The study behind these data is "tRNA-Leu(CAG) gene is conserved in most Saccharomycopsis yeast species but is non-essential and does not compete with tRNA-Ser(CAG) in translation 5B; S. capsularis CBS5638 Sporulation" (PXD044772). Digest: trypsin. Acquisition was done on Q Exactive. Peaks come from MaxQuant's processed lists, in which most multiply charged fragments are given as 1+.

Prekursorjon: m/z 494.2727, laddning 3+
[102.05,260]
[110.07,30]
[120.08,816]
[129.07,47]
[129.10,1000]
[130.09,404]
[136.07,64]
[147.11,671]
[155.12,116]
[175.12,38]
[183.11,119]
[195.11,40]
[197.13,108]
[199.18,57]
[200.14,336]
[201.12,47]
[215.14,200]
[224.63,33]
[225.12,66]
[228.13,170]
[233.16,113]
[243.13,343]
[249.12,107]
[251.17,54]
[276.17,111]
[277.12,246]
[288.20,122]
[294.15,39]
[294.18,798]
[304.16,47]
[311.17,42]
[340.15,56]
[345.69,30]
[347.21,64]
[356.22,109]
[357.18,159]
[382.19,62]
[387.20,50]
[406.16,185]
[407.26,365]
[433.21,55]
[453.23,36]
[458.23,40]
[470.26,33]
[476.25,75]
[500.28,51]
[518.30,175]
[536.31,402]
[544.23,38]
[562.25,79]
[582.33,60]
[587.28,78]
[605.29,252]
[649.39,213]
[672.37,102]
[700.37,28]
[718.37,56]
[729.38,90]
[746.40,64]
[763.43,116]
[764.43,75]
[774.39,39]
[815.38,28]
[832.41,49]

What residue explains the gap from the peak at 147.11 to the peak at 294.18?
The match is phenylalanine (F): gap 147.07, residue mass 147.07.

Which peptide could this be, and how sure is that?
AKFEELNIELFK, 0.99

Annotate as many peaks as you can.
147.11: y1 +K, 294.18: y2 +F, 407.26: y3 +L, 536.31: y4 +E, 649.39: y5 +I, 763.43: y6 +N, 200.14: b2 +AK, 347.21: b3 +F, 476.25: b4 +E, 605.29: b5 +E, 718.37: b6 +L, 832.41: b7 +N, 129.10: y1-H2O, 130.09: y1-NH3, 276.17: y2-H2O, 518.30: y4-H2O, 746.40: y6-NH3, 183.11: b2-NH3, 458.23: b4-H2O, 587.28: b5-H2O, 294.15: b5-H2O(2+), 700.37: b6-H2O, 215.14: EL-CO internal, 225.12: EL-H2O internal, 228.13: LN internal, 243.13: EL internal, 249.12: FE-CO internal, 277.12: FE internal, 356.22: IEL internal, 357.18: ELN internal, 406.16: FEE internal, 470.26: ELNI internal, 102.05: immonium E, 120.08: immonium F

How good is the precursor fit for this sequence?
Referenced to the computed m/z of 494.2731, the error is -0.7 ppm.

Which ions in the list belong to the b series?
b2, b3, b4, b5, b6 and b7.

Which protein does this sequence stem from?
Endoplasmic reticulum chaperone BIP (DASC09_044940, A0AAV5QRU0, Saccharomycopsis crataegensis), residues 339 to 350.

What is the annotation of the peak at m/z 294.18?
The ion at m/z 294.18 is y2, corresponding to the last 2 residues (FK), charge 1+.